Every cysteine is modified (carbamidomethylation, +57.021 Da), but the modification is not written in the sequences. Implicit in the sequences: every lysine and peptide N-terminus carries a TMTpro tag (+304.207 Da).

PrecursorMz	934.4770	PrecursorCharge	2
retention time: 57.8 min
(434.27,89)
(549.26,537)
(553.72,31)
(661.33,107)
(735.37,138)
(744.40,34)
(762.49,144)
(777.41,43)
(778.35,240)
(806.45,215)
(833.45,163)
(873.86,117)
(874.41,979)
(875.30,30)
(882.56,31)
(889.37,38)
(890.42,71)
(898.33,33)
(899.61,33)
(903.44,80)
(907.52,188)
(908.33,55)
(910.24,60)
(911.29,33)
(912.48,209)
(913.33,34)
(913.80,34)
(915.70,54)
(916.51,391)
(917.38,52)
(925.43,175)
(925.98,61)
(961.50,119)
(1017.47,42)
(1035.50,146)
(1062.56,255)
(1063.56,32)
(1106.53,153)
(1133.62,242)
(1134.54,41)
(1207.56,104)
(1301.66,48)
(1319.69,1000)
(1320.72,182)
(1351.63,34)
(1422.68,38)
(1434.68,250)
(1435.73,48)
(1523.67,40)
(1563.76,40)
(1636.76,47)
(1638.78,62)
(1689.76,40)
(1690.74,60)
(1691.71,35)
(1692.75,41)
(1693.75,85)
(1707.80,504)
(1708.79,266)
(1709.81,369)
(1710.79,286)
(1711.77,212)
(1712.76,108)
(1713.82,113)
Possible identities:
1. EDWATQATGSATVAR [99%]
Elemental formula: C73[13C]7H127N21[15N]2O28
Monoisotopic mass: 1866.9396 Da
Mass error: -0.1 ppm
Bond coverage: 12 of 14
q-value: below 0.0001
Organism: Streptomyces formicae
Measured neutral mass: 1866.939 Da
Order taken from the database: G9-S10, V13-A14
Peak annotations:
434.27 → b1
549.26 → b2
661.33 → y7
735.37 → b3
744.40 → y8-H2O
762.49 → y8
778.35 → a4
806.45 → b4
833.45 → y9
889.37 → b5-H2O
890.42 → b5-NH3
907.52 → b5
908.33 → b5 iso1
925.43 → parent-H2O^2
961.50 → y10
1017.47 → b6-H2O
1035.50 → b6
1062.56 → y11
1063.56 → y11 iso1
1106.53 → b7
1133.62 → y12
1134.54 → y12 iso1
1207.56 → b8
1301.66 → y13-H2O
1319.69 → y13
1320.72 → y13 iso1
1351.63 → b10
1422.68 → b11
1434.68 → y14
1435.73 → y14 iso1
1523.67 → b12
1693.75 → b14

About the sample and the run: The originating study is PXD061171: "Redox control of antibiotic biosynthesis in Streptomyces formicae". The sample was taken from Streptomyces formicae. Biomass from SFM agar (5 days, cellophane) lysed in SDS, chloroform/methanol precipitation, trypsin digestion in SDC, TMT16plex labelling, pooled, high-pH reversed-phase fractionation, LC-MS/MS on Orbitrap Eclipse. Conditions of this sample: material: whole-cell biomass; medium: SFM agar; time: 5 days growth. Protease: trypsin. Measured on Orbitrap Eclipse (CID). Low-resolution MS/MS; allow 0.5 m/z on fragment masses.